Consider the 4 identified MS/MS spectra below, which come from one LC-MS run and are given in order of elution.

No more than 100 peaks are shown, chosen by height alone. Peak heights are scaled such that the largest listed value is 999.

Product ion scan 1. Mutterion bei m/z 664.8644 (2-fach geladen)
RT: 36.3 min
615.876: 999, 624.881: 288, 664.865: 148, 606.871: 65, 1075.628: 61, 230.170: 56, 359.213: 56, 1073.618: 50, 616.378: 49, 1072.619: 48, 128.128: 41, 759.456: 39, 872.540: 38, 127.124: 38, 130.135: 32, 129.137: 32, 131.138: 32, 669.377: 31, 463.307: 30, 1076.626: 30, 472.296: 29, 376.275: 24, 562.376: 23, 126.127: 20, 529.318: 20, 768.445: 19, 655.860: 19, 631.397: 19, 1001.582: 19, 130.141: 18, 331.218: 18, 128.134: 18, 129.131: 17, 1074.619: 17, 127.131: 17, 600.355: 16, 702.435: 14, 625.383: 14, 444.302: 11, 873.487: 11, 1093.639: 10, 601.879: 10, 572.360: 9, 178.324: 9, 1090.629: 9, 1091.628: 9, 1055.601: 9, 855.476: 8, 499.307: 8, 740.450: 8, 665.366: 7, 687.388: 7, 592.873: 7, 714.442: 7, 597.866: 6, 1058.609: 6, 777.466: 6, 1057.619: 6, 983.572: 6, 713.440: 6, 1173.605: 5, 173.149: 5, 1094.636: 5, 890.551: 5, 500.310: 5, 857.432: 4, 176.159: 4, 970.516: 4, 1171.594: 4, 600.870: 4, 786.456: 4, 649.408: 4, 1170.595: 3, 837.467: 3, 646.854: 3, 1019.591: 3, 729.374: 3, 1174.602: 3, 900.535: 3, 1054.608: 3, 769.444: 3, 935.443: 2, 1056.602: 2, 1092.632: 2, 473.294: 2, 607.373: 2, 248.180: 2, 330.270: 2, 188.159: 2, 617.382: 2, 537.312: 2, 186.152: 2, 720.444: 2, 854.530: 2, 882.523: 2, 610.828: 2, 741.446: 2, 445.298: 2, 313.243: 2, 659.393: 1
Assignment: (+229.16)-ELGAS(+79.97)VSK(+229.16) (confidence 99%)
Modifications: a TMT 6/10/11-plex tag on the N-terminus, phosphorylation on S5 and a TMT 6/10/11-plex tag on K8
Monoisotopic mass: 1327.7154 Da
Bond coverage: 7 of 7
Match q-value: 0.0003
Residues the ladder does not order: none
Fragment assignments:
615.876,p-H3PO4++
664.865,p++
230.170,tag ion
359.213,b1
616.378,p-H3PO4++ M+1
128.128,reporter
759.456,y6-H3PO4
872.540,y7-H3PO4
127.124,reporter
130.135,reporter
129.137,reporter
131.138,reporter
669.377,b5-H3PO4
463.307,y2
472.296,b2
376.275,y1
562.376,y3
126.127,reporter
529.318,b3
768.445,b6-H3PO4
655.860,p-H2O++
631.397,y4-H3PO4
130.141,reporter
331.218,a1
128.134,reporter
129.131,reporter
127.131,reporter
600.355,b4
702.435,y5-H3PO4
444.302,a2
572.360,a4
855.476,b7-H3PO4
665.366,p++ M+1
857.432,y6
970.516,y7
729.374,y4
769.444,b6-H3PO4 M+1
935.443,b7-H2O
445.298,y2-H2O

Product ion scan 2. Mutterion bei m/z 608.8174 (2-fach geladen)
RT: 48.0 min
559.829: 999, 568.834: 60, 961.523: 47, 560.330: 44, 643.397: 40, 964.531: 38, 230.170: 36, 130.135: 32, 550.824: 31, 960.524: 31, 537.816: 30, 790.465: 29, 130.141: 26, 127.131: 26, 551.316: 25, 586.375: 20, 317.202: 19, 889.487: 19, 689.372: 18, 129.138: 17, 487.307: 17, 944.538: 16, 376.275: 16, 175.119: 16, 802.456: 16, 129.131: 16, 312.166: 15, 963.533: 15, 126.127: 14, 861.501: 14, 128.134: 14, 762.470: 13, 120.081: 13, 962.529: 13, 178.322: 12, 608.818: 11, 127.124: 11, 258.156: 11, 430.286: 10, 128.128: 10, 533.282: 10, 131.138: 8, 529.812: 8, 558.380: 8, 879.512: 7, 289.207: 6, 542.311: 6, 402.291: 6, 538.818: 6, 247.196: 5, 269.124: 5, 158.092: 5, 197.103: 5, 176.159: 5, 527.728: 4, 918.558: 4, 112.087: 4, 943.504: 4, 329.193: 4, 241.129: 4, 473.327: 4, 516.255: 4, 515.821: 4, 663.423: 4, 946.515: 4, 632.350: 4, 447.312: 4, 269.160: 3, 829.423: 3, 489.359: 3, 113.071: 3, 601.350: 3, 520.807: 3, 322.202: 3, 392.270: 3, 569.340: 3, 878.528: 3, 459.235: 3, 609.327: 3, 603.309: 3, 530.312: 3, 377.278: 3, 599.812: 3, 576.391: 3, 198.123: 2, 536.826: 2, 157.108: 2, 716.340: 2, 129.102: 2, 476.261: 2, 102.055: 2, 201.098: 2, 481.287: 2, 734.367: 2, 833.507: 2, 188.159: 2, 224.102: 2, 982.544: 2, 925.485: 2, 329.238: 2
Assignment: (+229.16)-SLGVGFAT(+79.97)R (confidence 99%)
Modifications: a TMT 6/10/11-plex tag on the N-terminus and phosphorylation on T8
Monoisotopic mass: 1215.6216 Da
Bond coverage: 8 of 8
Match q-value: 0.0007
Residues the ladder does not order: none
Fragment assignments:
559.829,p-H3PO4++
560.330,p-H3PO4++ M+1
643.397,b5
230.170,tag ion
130.135,reporter
790.465,b6
130.141,reporter
127.131,reporter
586.375,b4
317.202,b1
689.372,y7-H3PO4
129.138,reporter
487.307,b3
944.538,b8-H3PO4
175.119,y1
802.456,y8-H3PO4
129.131,reporter
126.127,reporter
861.501,b7
128.134,reporter
762.470,a6
120.081,imm. F
608.818,p++
127.124,reporter
258.156,y2-H3PO4
430.286,b2
128.128,reporter
533.282,y5-H3PO4
131.138,reporter
558.380,a4
289.207,a1
402.291,a2
158.092,y1-NH3
112.087,imm. R-NH3
329.193,y3-H3PO4
632.350,y6-H3PO4
599.812,p-H2O++
157.108,y1-H2O
476.261,y4-H3PO4
833.507,a7

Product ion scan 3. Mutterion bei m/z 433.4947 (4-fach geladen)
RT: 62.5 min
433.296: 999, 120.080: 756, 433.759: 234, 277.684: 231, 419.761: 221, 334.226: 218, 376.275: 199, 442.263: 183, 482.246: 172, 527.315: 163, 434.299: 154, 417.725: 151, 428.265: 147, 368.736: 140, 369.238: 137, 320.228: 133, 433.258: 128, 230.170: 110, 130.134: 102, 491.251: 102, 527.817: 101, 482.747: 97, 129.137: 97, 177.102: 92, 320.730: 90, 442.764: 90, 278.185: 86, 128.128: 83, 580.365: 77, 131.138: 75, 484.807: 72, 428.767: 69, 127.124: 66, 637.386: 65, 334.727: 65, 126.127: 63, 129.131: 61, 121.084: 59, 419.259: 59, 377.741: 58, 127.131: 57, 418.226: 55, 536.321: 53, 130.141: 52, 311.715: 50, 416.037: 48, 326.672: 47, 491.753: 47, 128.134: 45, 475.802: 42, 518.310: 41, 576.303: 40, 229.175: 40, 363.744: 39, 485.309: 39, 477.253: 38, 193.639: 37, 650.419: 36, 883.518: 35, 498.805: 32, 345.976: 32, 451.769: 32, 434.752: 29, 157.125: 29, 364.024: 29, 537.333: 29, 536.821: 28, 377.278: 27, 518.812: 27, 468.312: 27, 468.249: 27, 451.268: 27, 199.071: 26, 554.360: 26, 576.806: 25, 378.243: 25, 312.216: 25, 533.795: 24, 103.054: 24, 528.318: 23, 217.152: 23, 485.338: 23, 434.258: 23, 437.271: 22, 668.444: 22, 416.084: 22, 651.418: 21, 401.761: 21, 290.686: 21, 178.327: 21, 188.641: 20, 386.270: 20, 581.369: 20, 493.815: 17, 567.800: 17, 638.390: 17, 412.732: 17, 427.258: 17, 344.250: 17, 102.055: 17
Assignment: (+229.16)-RVS(+79.97)LSEIGFGK(+229.16) (confidence 98%)
Modifications: a TMT 6/10/11-plex tag on the N-terminus, phosphorylation on S3 and a TMT 6/10/11-plex tag on K11
Monoisotopic mass: 1729.9534 Da
Bond coverage: 8 of 10
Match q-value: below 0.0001
Residues the ladder does not order: L4-E6
Fragment assignments:
120.080,imm. F
277.684,b3-H3PO4++
334.226,b4-H3PO4++
376.275,y1
442.263,b6-H3PO4++
482.246,b6-H2O++
527.315,b8-H3PO4++
417.725,b5-H2O++
230.170,tag ion
130.134,reporter
491.251,b6++
527.817,b8-H3PO4++ M+1
482.747,b6-H2O++ M+1
129.137,reporter
442.764,b6-H3PO4++ M+1
278.185,b3-H3PO4++ M+1
128.128,reporter
580.365,y3
131.138,reporter
127.124,reporter
637.386,y4
334.727,b4-H3PO4++ M+1
126.127,reporter
129.131,reporter
121.084,imm. F M+1
377.741,b5-H3PO4++
127.131,reporter
418.226,b5-H2O++ M+1
130.141,reporter
326.672,b3++
491.753,b6++ M+1
128.134,reporter
576.303,b8++
193.639,b1++
883.518,b6-H3PO4
498.805,b7-H3PO4++
377.278,y1 M+1
468.312,b2-NH3
554.360,b3-H3PO4
576.806,b8++ M+1
378.243,b5-H3PO4++ M+1
528.318,b8-H3PO4++ M+2
217.152,y2++
485.338,b2
290.686,y3++
188.641,y1++
386.270,b1
581.369,y3 M+1
638.390,y4 M+1
102.055,imm. E

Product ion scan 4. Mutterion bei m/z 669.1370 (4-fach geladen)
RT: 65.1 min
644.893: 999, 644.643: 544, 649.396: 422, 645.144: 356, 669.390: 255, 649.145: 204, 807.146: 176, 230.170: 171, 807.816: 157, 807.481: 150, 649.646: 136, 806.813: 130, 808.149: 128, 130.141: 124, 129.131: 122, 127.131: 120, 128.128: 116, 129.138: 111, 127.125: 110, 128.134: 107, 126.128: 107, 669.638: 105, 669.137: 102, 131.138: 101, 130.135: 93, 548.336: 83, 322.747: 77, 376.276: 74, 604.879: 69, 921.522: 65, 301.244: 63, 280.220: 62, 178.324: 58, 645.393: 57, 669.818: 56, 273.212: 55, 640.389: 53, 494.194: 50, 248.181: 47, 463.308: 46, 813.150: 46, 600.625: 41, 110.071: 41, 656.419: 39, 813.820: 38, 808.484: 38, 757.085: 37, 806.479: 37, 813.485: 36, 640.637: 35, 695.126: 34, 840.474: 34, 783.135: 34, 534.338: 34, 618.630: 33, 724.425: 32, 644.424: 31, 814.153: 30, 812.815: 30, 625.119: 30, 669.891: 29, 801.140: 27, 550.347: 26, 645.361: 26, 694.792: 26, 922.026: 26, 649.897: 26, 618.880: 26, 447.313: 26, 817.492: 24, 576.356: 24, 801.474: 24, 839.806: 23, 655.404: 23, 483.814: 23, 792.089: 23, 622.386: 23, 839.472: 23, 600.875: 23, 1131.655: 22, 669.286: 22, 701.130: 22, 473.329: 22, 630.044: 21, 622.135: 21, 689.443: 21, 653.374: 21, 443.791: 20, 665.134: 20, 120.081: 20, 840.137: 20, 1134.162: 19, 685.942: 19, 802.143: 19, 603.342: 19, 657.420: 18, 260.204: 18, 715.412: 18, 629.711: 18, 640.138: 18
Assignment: (+229.16)-C(+45.99)DQLIK(+229.16)T(+79.97)K(+229.16)IQLEAK(+229.16) (confidence 99%)
Modifications: a TMT 6/10/11-plex tag on the N-terminus, methylthio (MMTS) blocking on C1, a TMT 6/10/11-plex tag on K6, phosphorylation on T7, a TMT 6/10/11-plex tag on K8 and a TMT 6/10/11-plex tag on K14
Monoisotopic mass: 2672.5182 Da
Bond coverage: 8 of 13
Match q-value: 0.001
Residues the ladder does not order: C1-D2, Q3-K6, K8-I9
Fragment assignments:
644.893,p-H3PO4++++ M+1
644.643,p-H3PO4++++
645.144,p-H3PO4++++ M+2
669.390,p++++ M+1
230.170,tag ion
130.141,reporter
129.131,reporter
127.131,reporter
128.128,reporter
129.138,reporter
127.125,reporter
128.134,reporter
126.128,reporter
669.638,p++++ M+2
669.137,p++++
131.138,reporter
130.135,reporter
376.276,y1
645.393,p-H3PO4++++ M+3
494.194,b2
644.424,y7++
669.891,p++++ M+3
447.313,y2
817.492,y5
576.356,y3
689.443,y4
685.942,y8-H3PO4++
603.342,b6++

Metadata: Sample origin: Mus musculus. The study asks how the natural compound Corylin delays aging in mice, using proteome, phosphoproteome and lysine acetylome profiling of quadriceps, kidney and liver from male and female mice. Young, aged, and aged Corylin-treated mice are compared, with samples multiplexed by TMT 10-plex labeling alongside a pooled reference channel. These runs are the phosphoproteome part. Recorded for this sample: strain: C57BL/6J; material: quadriceps muscle; extract: TiO2 phosphopeptide enrichment (acetyl-lysine flow-through); sex: female; mixed groups: young, aged, aged + Corylin, pooled reference. Enzymatic digestion was performed using trypsin. Run on Orbitrap Fusion Lumos.